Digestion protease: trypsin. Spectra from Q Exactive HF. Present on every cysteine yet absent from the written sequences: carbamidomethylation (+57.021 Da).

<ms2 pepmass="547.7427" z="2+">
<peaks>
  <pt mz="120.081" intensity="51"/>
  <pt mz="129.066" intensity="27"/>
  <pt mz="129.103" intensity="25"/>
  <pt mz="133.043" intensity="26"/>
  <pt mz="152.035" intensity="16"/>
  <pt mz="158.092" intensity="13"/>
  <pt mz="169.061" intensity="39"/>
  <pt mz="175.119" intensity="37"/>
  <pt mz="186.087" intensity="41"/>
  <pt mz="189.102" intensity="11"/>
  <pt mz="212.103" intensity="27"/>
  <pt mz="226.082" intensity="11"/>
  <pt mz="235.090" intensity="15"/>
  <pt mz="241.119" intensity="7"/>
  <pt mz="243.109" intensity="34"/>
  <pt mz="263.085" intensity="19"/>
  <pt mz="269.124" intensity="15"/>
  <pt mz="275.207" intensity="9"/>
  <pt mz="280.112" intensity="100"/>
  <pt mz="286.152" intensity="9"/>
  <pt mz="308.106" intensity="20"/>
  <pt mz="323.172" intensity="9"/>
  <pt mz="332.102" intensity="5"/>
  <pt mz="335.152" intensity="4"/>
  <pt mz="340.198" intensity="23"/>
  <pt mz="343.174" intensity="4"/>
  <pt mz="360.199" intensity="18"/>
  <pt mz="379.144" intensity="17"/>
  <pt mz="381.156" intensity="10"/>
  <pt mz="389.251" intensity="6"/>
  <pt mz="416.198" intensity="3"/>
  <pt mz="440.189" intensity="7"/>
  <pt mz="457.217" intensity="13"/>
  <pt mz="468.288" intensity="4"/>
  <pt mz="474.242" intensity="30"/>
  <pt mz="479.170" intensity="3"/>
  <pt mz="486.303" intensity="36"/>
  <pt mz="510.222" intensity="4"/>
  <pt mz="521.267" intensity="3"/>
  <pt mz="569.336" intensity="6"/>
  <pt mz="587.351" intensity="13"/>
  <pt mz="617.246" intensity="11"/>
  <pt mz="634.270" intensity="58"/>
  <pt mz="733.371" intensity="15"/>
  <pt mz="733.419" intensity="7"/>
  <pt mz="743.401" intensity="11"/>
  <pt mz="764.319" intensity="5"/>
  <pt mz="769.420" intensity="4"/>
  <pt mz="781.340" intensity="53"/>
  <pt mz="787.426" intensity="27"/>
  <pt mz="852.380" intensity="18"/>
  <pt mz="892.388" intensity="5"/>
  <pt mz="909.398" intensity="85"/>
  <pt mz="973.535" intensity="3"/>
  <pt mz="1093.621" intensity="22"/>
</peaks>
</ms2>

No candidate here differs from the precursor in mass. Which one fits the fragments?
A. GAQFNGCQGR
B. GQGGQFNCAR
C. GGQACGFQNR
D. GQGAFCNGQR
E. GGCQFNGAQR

Answer: D, GQGAFCNGQR. Matches among the b and y ions: 3 for A, 5 for B, 4 for C, 9 for D and 1 for E.

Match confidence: secure
Interpreted peaks: 280.112 (internal FC-28), 909.398 (y8), 634.270 (y5), 781.340 (y6), 120.081 (imm(F)), 186.087 (b2), 169.061 (b2-17), 175.119 (y1), 243.109 (b3), 474.242 (y4), 129.066 (internal GA), 133.043 (imm(C(cam))), 308.106 (internal FC), 360.199 (y3), 852.380 (y7), 379.144 (internal AFC), 457.217 (y4-17), 158.092 (a2), 226.082 (b3-17), 617.246 (y5-17), 286.152 (y2-17), 332.102 (internal CNG), 764.319 (y6-17), 343.174 (y3-17), 479.170 (internal FCNG)